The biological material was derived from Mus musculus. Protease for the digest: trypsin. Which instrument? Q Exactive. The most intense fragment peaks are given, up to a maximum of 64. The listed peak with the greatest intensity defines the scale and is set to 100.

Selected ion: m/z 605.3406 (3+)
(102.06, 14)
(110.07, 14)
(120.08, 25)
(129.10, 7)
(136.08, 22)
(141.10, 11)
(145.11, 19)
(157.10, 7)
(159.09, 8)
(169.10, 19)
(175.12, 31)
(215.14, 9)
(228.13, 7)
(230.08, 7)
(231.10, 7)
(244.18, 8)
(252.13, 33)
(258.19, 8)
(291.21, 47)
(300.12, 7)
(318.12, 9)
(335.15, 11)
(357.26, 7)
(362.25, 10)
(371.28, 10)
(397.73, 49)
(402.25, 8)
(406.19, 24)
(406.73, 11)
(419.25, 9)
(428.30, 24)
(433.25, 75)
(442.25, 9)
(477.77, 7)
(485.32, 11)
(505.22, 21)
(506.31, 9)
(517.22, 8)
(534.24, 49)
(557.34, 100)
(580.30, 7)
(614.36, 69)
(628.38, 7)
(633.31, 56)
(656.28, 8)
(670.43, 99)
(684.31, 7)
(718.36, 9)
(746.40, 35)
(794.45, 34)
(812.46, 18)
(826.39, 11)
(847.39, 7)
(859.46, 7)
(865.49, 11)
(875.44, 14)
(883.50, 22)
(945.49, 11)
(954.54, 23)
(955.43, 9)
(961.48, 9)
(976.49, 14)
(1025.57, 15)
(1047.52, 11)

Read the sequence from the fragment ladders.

The neutral mass of the precursor (m/z 605.3406, 3+) is 1813.000 Da.

y series (read from the C-terminus; start 19.018, water plus a proton):
y1 175.12: +156.10 = R
y2 335.15: +160.03 = C(+57.02)
y3 406.19: +71.04 = A
y4 534.24: +128.05 = Q
y5 633.31: +99.07 = V
y6 746.40: +113.09 = L/I
y7 875.44: +129.04 = E
y8 976.49: +101.05 = T
y9 1047.52: +71.03 = A
MH+ minus the last y ion: 766.49 = a gap that this step does not resolve

b-ion series, N-terminus onward, starting at 1.007 (a proton):
b1 244.18: +243.17 = V with the terminal +144.10
b2 357.26: +113.08 = L/I
b3 428.30: +71.04 = A
b4 557.34: +129.04 = E
b5 670.43: +113.09 = L/I

From b 670.43, y 1047.52 and the neutral mass: 97.06 = P

The sequence assigned to this spectrum is [iTRAQ4plex]-VLAELPATELVQAC[Carbamidomethyl]R, and its computed mass is 1812.989 Da. The steps do not tell L from I, so the letters chosen there are not shown by the ladders.

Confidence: 0.90
Marked peaks:
102.06	imm E
145.11	whole tag
175.12	y1
244.18	b1
318.12	y2-17
335.15	y2
357.26	b2
406.19	y3
428.30	b3
517.22	y4-17
534.24	y4
557.34	b4
633.31	y5
670.43	b5
746.40	y6
875.44	y7
976.49	y8
1047.52	y9